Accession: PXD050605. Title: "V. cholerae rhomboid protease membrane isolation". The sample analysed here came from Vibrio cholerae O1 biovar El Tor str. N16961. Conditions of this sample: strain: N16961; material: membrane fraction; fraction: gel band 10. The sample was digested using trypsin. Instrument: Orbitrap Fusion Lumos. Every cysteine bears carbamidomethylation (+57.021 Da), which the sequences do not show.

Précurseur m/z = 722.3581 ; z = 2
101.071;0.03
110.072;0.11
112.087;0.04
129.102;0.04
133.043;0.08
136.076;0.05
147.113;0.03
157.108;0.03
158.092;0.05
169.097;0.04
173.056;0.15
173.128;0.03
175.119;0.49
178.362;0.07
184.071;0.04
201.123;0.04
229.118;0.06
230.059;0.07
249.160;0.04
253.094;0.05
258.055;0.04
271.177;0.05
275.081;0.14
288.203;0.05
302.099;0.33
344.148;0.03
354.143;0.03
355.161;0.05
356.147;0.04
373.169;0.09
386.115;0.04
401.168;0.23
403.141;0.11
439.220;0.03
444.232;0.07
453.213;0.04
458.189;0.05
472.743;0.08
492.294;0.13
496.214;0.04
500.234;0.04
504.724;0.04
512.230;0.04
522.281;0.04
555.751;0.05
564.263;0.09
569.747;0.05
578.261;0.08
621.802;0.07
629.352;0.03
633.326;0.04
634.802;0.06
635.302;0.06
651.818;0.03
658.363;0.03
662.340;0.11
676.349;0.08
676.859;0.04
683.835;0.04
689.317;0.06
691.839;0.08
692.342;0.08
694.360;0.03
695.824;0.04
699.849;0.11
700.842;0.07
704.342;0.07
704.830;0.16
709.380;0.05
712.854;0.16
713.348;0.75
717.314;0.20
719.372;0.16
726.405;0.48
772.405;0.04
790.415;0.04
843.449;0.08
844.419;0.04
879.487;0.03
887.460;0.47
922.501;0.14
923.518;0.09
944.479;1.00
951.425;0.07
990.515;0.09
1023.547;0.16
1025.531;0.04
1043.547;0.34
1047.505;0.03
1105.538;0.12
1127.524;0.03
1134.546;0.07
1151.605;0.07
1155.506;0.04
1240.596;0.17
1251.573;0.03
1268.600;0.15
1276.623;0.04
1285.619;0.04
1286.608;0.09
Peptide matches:
* GDEVVGPAGPTTSTR [99%]
Theoretical neutral mass: 1442.7001 Da
Bonds covered: 9 of 14
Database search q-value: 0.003
Cleavage: one end was not made by the enzyme
Ion assignments:
| m/z | ion |
|---|---|
| 944.479 | y10 |
| 713.348 | precursor-H2O(2+) |
| 175.119 | y1 |
| 887.460 | y9 |
| 1043.547 | y11 |
| 302.099 | b3 |
| 401.168 | b4 |
| 719.372 | y7 |
| 173.056 | b2 |
| 662.340 | y6 |
| 373.169 | a4 |
| 472.743 | y10(2+) |
| 444.232 | y9(2+) |
| 229.118 | internal-EV |
| 158.092 | y1-NH3 |
| 201.123 | internal-EV-CO |
| 500.234 | b5 |
| 772.405 | y8-H2O |
| 1025.531 | y11-H2O |
| 790.415 | y8 |
| 522.281 | y11(2+) |
| 112.087 | R-NH3 immonium |
| 169.097 | internal-PA |
| 344.148 | internal-DEV |
| 1251.573 | b14-H2O |
| 157.108 | y1-H2O |
Apparently also in the isolation window: CNQTGRPHGFLR, 2+, precursor 721.86. Ions: b2 275.081, y2 288.203, b3 403.141, y4 492.294, y5 629.352, b6 717.314, y6 726.405, b8 951.425, b10 1155.506, b11 1268.600